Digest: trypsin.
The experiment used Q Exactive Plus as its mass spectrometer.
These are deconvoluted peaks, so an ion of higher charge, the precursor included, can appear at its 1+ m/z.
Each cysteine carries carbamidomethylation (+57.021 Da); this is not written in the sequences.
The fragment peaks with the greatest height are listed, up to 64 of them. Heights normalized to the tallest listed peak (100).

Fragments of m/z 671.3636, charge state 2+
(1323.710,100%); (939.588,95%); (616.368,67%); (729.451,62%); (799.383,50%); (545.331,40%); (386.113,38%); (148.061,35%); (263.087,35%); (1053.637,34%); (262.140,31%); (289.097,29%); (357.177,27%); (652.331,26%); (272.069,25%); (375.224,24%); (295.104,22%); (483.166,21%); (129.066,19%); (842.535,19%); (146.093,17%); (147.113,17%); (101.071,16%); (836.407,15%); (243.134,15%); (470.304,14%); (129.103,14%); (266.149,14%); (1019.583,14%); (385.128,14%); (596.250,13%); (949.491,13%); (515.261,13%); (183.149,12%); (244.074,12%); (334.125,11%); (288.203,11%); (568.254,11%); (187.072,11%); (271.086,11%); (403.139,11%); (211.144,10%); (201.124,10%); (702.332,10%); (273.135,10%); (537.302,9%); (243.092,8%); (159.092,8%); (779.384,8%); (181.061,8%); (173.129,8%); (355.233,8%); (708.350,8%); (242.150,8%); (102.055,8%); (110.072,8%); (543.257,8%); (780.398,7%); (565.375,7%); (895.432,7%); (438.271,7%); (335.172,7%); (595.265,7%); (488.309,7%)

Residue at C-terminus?
Lysine [K].

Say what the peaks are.
y1 at 147.113, y2 at 262.140, y3 at 375.224, y4 at 488.309, y5 at 545.331, y6 at 616.368, y7 at 729.451, y8 at 842.535, y9 at 939.588, y10 at 1053.637, b2 at 289.097, b3 at 403.139, y1-H2O at 129.103, b2-H2O at 271.086, b2-NH3 at 272.069, b3-H2O at 385.128, b3-NH3 at 386.113, b4-NH3 at 483.166, b5-H2O at 595.265, b5-NH3 at 596.250, b6-H2O at 708.350, b7-H2O at 779.384, b8-H2O at 836.407, b9-H2O at 949.491, a1 at 101.071, internal-AG at 129.066, internal-PL-CO at 183.149, internal-PL at 211.144, internal-LAG at 242.150, internal-LLAG at 355.233, internal-NPLL at 438.271, internal-PLLAGL at 565.375

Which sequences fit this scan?
QCNPLLAGLLDK (high, 99%)